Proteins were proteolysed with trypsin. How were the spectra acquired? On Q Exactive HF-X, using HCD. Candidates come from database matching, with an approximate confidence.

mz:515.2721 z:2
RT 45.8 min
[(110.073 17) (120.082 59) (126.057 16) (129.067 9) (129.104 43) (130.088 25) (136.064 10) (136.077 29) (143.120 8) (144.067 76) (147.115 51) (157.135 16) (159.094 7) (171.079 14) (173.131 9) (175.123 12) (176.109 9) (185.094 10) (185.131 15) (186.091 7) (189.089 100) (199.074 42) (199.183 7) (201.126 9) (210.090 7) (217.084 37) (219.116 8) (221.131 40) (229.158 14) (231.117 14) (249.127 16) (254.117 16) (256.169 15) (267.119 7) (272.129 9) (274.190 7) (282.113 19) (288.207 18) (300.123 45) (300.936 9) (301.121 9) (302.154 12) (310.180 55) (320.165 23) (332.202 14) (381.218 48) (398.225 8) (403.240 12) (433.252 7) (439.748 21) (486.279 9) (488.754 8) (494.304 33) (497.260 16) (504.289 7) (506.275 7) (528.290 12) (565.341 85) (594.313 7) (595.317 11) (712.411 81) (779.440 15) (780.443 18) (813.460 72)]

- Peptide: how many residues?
  Length: 9 residues.

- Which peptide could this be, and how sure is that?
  {"DTTFALAYK": "99%"}

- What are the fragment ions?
  189.089 → a2
565.341 → y5
712.411 → y6
813.460 → y7
120.082 → F immonium
310.180 → y2
147.115 → y1
381.218 → y3
300.123 → b3-H2O
129.104 → y1-H2O
199.074 → b2-H2O
221.131 → int TF-CO
217.084 → b2
494.304 → y4
136.077 → Y immonium
130.088 → y1-NH3
320.165 → int TFA
249.127 → int TF
157.135 → int AL-CO
185.131 → int AL
256.169 → int ALA
231.117 → int TF-H2O
332.202 → int FAL
403.240 → int FALA
302.154 → int TFA-H2O
219.116 → int FA
398.225 → y7-H2O++
433.252 → int TFAL

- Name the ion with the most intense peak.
  m/z 189.089 is assigned as a2, that is, the first 2 residues (DT), charge 1+, minus CO.

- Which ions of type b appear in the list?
  b2.

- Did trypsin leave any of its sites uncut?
  Zero missed sites.